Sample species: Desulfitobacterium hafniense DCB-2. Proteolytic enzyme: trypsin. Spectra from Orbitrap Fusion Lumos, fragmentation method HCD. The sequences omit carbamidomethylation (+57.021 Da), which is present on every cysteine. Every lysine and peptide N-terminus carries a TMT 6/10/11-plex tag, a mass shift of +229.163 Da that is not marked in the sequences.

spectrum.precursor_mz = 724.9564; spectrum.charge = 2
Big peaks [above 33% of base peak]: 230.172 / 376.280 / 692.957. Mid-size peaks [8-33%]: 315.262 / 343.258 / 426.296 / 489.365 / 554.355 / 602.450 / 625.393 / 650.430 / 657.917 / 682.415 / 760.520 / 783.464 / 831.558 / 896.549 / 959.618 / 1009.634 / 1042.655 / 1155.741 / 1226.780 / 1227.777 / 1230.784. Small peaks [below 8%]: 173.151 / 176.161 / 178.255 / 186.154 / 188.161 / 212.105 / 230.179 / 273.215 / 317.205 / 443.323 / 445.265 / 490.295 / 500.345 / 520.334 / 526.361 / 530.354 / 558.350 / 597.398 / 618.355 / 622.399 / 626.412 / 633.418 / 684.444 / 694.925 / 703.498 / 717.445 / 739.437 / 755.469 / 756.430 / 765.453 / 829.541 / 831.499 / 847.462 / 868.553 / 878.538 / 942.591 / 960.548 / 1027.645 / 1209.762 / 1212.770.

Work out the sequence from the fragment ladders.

Precursor neutral mass is 1447.898 Da (m/z 724.9564, charge state 2+).

From a start of water plus a proton (19.018), the y ions read from the C-terminal end:
y1 376.280: +357.262 = K(+229.16)
y2 489.365: +113.085 = L/I
y3 602.450: +113.085 = L/I
y4 703.498: +101.048 = T
y5 760.520: +57.022 = G
y6 831.558: +71.038 = A
y7 959.618: +128.060 = Q
Gap from the last y ion to MH+: 489.29 = possibly L/I + M(+15.99), or P + Y, after taking off the terminal +229.16

b ladder from the N-terminus, baseline proton = 1.007:
b1 343.258: +342.251 = L/I with the terminal +229.16
b2 490.295: +147.037 = M(+15.99)
b3 618.355: +128.060 = Q
b? 847.462: +229.107 = possibly Q + T
b? 960.548: +113.086 = L/I
How far from the last b ion to MH+ minus water? 470.35 = possibly K(+229.16) + L/I

The matching peptide is LM[Oxidation]QAGTLIK; 1447.884 Da is its calculated mass. The steps do not tell L from I, so the letters chosen there are not shown by the ladders.

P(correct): 0.99
Annotation: 230.17 tag ion | 315.26 a1 | 343.26 b1 | 376.28 y1 | 426.30 b2-CH4SO | 489.37 y2 | 490.30 b2 | 554.36 b3-CH4SO | 602.45 y3 | 618.36 b3 | 625.39 b4-CH4SO | 682.42 b5-CH4SO | 692.96 prec-CH4SO 2+ | 703.50 y4 | 760.52 y5 | 783.46 b6-CH4SO | 831.56 y6 | 847.46 b6 | 896.55 b7-CH4SO | 942.59 y7-NH3 | 959.62 y7 | 960.55 b7 | 1009.63 b8-CH4SO | 1042.66 y8-CH4SO